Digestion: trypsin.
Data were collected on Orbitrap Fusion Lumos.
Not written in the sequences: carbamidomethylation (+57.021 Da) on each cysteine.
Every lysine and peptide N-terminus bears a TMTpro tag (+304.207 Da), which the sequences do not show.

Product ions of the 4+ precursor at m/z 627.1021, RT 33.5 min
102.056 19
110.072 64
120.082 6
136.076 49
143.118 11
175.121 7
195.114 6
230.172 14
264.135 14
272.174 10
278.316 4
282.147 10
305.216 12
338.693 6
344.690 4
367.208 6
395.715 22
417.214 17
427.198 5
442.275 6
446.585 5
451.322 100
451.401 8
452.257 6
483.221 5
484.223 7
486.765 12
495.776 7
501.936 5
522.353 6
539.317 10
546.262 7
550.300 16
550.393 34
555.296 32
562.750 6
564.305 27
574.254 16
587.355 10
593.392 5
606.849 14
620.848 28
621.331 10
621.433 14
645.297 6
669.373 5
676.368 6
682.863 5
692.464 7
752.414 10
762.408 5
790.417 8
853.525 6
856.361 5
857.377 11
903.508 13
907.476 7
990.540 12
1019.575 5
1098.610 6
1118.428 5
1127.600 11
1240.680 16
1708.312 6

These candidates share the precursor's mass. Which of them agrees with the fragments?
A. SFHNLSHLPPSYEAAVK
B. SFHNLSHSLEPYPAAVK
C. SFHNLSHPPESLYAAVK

Answer: A (SFHNLSHLPPSYEAAVK). Tally of matched b and y ions: 20 for A, 16 for B and 16 for C.

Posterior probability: 99%
Ion assignments:
  102.056 E immonium
  110.072 H immonium
  120.082 F immonium
  136.076 Y immonium
  195.114 int. PP
  264.135 int. PPS-H2O
  282.147 int. PPS
  305.216 intact tag
  338.693 b3++
  395.715 b4++
  446.585 b9+++
  451.322 y1+
  452.257 b5++
  486.765 b6-H2O++
  495.776 b6++
  539.317 b2+
  550.393 y2+
  555.296 b7-H2O++
  564.305 b7++
  574.254 int. PPSYE
  620.848 b8++
  621.433 y3+
  645.297 int. PPSYEA
  669.373 b9++
  676.368 b3+
  692.464 y4+
  752.414 b11-H2O++
  790.417 b4+
  903.508 b5+
  907.476 b13++
  990.540 b6+
  1127.600 b7+
  1240.680 b8+